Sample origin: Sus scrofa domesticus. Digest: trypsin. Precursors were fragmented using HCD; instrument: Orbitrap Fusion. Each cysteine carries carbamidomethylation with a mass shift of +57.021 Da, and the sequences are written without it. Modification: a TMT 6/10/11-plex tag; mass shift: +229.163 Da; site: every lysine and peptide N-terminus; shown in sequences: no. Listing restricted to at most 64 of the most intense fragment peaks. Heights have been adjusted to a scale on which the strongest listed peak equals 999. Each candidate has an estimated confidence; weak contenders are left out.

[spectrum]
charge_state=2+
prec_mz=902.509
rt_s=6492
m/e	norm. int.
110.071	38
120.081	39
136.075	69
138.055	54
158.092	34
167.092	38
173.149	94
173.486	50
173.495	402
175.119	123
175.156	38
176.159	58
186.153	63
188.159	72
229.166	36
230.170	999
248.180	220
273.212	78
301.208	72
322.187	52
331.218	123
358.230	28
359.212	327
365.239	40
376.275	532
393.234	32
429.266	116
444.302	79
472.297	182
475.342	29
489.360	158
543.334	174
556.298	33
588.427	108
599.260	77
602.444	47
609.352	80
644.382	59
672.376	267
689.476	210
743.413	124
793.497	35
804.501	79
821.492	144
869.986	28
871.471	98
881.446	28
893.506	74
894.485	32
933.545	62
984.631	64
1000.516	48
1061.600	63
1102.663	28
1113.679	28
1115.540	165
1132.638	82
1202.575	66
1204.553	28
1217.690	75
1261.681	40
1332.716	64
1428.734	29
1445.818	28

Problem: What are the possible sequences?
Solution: ELAEAQEDSILK, probability 0.99

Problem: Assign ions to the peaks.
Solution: 230.170 intact tag, 331.218 a1, 359.212 b1, 376.275 y1, 444.302 a2, 472.297 b2, 489.360 y2, 543.334 b3, 602.444 y3, 644.382 a4, 672.376 b4, 689.476 y4, 743.413 b5, 804.501 y5, 871.471 b6, 893.506 precursor-H2O 2+, 933.545 y6, 1000.516 b7, 1061.600 y7, 1115.540 b8, 1132.638 y8, 1202.575 b9, 1261.681 y9, 1332.716 y10, 1428.734 b11

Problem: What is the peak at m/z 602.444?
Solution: The signal at m/z 602.444 corresponds to y3, namely the last 3 residues (ILK), charge 1+.

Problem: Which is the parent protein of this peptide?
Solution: ATP synthase F(0) complex subunit e, mitochondrial (ATP5ME, Q9MYT8), residues 60 to 71.

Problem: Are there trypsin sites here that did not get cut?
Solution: Zero missed sites.

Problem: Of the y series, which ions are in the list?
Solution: y1, y2, y3, y4, y5, y6, y7, y8, y9 and y10.